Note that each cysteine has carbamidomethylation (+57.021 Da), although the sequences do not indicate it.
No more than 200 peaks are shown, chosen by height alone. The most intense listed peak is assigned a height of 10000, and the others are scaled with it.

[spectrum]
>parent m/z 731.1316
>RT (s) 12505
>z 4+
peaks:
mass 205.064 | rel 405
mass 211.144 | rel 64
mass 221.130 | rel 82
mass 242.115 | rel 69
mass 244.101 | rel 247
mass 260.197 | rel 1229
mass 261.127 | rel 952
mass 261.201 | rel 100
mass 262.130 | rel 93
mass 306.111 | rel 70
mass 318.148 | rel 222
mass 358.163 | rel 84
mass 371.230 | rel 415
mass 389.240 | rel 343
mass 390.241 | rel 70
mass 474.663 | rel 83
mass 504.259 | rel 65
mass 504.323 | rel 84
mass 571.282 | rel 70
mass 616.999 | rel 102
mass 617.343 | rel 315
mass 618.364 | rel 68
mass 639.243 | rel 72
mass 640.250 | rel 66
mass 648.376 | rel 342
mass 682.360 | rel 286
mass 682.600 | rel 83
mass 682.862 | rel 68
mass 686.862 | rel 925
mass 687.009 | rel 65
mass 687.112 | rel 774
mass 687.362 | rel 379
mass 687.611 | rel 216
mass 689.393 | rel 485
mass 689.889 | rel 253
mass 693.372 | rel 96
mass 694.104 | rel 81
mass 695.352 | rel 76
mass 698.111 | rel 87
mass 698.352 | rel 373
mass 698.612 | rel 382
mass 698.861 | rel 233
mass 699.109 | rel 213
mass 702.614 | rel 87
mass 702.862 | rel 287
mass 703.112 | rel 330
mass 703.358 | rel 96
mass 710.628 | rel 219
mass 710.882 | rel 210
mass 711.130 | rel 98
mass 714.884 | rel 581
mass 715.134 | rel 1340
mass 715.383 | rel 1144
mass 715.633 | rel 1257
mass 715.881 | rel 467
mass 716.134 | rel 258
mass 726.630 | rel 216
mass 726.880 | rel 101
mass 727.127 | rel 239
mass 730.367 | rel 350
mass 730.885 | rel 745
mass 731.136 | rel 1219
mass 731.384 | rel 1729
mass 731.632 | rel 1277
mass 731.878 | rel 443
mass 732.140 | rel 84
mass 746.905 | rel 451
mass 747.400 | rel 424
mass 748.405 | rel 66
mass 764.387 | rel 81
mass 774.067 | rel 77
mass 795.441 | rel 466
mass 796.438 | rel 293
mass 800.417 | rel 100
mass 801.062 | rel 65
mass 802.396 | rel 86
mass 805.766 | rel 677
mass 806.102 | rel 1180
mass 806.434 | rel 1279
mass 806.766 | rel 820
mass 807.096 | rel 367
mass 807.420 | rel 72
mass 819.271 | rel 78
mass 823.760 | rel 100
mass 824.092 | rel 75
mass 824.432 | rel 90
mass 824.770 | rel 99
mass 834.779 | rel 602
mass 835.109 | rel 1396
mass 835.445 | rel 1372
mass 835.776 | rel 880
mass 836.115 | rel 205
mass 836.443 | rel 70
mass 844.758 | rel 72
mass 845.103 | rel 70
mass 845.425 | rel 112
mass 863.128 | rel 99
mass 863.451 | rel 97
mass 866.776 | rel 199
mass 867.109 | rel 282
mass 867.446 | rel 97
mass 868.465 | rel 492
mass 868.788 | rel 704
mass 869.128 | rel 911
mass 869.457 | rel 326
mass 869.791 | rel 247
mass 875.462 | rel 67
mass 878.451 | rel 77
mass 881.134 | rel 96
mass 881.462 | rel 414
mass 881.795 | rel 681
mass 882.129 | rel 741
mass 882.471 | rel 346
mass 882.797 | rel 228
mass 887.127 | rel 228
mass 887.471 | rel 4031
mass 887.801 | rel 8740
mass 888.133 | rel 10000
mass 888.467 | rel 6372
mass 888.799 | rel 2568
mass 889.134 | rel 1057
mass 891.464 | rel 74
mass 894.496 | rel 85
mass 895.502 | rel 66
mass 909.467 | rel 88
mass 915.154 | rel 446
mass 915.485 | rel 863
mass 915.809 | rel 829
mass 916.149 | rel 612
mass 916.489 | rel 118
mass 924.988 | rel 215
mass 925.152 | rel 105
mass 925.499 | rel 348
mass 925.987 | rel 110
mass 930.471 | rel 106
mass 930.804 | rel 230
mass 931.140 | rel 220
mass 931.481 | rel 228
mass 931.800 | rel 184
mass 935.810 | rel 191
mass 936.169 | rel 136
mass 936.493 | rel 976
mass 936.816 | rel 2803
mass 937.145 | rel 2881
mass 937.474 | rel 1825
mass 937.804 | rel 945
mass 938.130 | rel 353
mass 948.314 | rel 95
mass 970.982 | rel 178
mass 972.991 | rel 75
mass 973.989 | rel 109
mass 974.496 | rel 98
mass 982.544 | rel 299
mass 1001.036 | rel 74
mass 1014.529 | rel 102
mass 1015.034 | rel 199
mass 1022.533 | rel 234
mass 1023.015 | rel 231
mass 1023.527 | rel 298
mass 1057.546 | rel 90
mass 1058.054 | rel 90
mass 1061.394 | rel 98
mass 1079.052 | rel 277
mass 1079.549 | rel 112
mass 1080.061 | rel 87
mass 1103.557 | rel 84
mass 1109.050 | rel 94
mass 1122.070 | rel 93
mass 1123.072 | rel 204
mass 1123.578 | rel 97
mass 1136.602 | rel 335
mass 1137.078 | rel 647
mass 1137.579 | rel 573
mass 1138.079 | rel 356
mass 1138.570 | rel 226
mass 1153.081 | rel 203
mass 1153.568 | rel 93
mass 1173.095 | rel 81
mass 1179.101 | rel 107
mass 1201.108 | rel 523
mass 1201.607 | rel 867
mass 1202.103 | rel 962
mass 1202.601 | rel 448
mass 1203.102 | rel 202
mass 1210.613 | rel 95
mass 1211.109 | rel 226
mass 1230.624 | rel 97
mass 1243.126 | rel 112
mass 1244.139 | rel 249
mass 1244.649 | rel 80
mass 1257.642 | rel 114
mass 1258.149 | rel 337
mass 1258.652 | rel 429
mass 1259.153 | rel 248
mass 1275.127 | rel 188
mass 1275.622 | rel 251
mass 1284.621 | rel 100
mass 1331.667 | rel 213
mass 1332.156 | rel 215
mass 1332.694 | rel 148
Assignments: y2 +LK at 260.197, y3 +E at 389.240, y5 +LD at 617.343, y12(2+) at 689.393, y13(2+) +D at 746.905, y16(2+) +RAE at 924.988, y16(3+) at 616.999, y21(3+) at 806.102, y22(3+) +S at 835.109, y23(3+) +T at 868.788, y24(3+) +G at 887.801, y25(3+) +M[+15.9949] at 936.816, y25(4+) at 702.862, b2 +IM[+15.9949] at 261.127, b3 +G at 318.148, b20(2+) at 1103.557, b21(2+) +V at 1153.081, b23(3+) +LD at 845.103, b24(2+) +E at 1331.667, y3-18 at 371.230, y17-17(2+) at 973.989, b7-18 at 698.352, b9-64 at 894.496, b22-17(2+) at 1201.108, precursor-64(4+) at 715.134, precursor-18(4+) at 726.630, precursor-17(4+) at 726.880, int. M[+15.9949]G at 205.064, int. PL at 211.144, int. M[+15.9949]GT at 306.111, int. Q[+0.9840]ID at 358.163, y2 iso1 at 261.201, b2 iso1 at 262.130, y3 iso1 at 390.241, y12(2+) iso1 at 689.889, y25(4+) iso1 at 703.112, y25(4+) iso2 at 703.358, precursor-64(4+) iso1 at 715.383, precursor-64(4+) iso2 at 715.633, precursor-64(4+) iso3 at 715.881, precursor-17(4+) iso1 at 727.127, y13(2+) iso1 at 747.400, y21(3+) iso1 at 806.434, y21(3+) iso2 at 806.766, y21(3+) iso3 at 807.096, y22(3+) iso1 at 835.445, y22(3+) iso2 at 835.776, y22(3+) iso3 at 836.115, y23(3+) iso1 at 869.128, y23(3+) iso2 at 869.457, y23(3+) iso3 at 869.791, y24(3+) iso1 at 888.133, y24(3+) iso2 at 888.467, y24(3+) iso3 at 888.799, b9-64 iso1 at 895.502, y25(3+) iso1 at 937.145, y25(3+) iso2 at 937.474, y25(3+) iso3 at 937.804, y17-17(2+) iso1 at 974.496, b22-17(2+) iso1 at 1201.607, b22-17(2+) iso2 at 1202.103, b22-17(2+) iso3 at 1202.601
Proposed sequence: IM[+15.9949]GTSPLQ[+0.9840]IDRAEDRSIFSAVLDELK (0.35); or none of these (0.65)

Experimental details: Species: Mus musculus. Sample details: material: primary hepatocytes; genotype: liver-specific Cluh knockout. Proteolysis was carried out with trypsin. Tandem mass spectra were obtained on Q Exactive by means of HCD fragmentation.